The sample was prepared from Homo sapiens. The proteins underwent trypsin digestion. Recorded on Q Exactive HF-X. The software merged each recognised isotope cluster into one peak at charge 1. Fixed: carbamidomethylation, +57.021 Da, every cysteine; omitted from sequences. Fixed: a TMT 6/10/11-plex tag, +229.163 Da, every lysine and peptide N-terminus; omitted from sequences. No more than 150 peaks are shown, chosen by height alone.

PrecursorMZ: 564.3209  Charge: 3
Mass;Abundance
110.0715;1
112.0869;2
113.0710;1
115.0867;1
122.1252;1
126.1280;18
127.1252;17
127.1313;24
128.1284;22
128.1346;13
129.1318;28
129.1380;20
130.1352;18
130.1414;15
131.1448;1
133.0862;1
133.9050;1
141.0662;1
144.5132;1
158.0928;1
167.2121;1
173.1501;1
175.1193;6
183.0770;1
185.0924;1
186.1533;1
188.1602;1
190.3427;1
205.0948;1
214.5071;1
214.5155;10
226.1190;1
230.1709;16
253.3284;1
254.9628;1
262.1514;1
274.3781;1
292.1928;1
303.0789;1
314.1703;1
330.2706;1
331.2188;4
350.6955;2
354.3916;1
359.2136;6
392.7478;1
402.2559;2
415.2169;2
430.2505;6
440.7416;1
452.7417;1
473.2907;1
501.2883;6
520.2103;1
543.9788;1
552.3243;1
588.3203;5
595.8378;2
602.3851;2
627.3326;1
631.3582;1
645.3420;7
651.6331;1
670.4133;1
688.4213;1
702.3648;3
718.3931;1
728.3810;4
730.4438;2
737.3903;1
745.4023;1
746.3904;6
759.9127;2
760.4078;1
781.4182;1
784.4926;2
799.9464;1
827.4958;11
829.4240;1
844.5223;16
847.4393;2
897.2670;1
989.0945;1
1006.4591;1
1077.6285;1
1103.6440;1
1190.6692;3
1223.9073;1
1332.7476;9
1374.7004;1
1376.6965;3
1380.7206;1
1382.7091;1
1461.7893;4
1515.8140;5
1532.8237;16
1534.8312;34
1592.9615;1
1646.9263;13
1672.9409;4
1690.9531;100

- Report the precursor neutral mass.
  1689.941 Da, calculated as (m/z − 1.00728) × 3.

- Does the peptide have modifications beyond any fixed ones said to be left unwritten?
  No, nothing to report.

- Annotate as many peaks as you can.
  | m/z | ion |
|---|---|
| 175.1193 | y1 |
| 262.1514 | y2 |
| 844.5223 | y5 |
| 473.2907 | y6++ |
| 1103.6440 | y8 |
| 552.3243 | y8++ |
| 1190.6692 | y9 |
| 595.8378 | y9++ |
| 631.3582 | y10++ |
| 1332.7476 | y11 |
| 359.2136 | b1 |
| 430.2505 | b2 |
| 501.2883 | b3 |
| 588.3203 | b4 |
| 645.3420 | b5 |
| 746.3904 | b6 |
| 847.4393 | b7 |
| 158.0928 | y1-NH3 |
| 602.3851 | y3-NH3 |
| 730.4438 | y4-NH3 |
| 827.4958 | y5-NH3 |
| 627.3326 | b5-H2O |
| 728.3810 | b6-H2O |
| 829.4240 | b7-H2O |
| 331.2188 | a1 |
| 402.2559 | a2 |
| 718.3931 | a6 |
| 1690.9531 | precursor |
| 670.4133 | int. PQKS |
| 112.0869 | imm(R-NH3) |
| 230.1709 | whole tag |
| 126.1280 | tag reporter |
| 127.1252 | tag reporter |
| 127.1313 | tag reporter |
| 128.1284 | tag reporter |
| 128.1346 | tag reporter |
| 129.1318 | tag reporter |
| 129.1380 | tag reporter |
| 130.1352 | tag reporter |
| 130.1414 | tag reporter |
| 131.1448 | tag reporter |

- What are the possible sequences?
  EAASGTTPQKSR
Reliability: 0.99

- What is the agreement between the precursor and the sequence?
  Calculated m/z 564.3211 implies an error of -0.4 ppm.

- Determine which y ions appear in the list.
  y1, y2, y5, y6, y8, y9, y10 and y11.

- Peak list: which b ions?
  b1, b2, b3, b4, b5, b6 and b7.